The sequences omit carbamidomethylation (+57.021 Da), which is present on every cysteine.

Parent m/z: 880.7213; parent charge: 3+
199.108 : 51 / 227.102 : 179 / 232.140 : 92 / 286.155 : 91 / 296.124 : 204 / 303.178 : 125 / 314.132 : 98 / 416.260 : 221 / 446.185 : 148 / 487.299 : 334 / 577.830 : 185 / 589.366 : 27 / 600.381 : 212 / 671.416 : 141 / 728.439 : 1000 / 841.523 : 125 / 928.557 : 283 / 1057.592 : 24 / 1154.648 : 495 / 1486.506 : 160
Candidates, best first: {"VWCFMGDGECDEPESLGAIALAGR": "secure"}
Modifications: only the fixed ones
Calculated monoisotopic mass: 2639.1454 Da
Precursor error: -1.3 ppm
Explained intensity: 99%
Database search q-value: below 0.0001
Source protein: Pyruvate dehydrogenase E1 component (aceE, Q88QZ5)
Position in protein: 219-242
Neutral mass: 2639.142 Da
Residues the ladder does not order: V1-W2, F4-E12, G23-R24
Identified fragments: 199.108 is internal EP-CO; 227.102 is internal EP; 232.140 is y2; 286.155 is b2; 296.124 is internal PES-H2O; 303.178 is y3; 314.132 is internal PES; 416.260 is y4; 446.185 is b3; 487.299 is y5; 577.830 is y12²⁺; 600.381 is y6; 671.416 is y7; 728.439 is y8; 841.523 is y9; 928.557 is y10; 1057.592 is y11; 1154.648 is y12; 1486.506 is b12

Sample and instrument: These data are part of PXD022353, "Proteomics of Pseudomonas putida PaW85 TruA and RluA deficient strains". Source organism: Pseudomonas putida KT2440. The sample: strain: PaW85 (KT2440 isogenic); material: whole cells; genotype: wild type; medium: M9 glucose + casamino acids; time: mid-log phase. Enzyme used for proteolysis: trypsin. Source instrument: LTQ Orbitrap XL.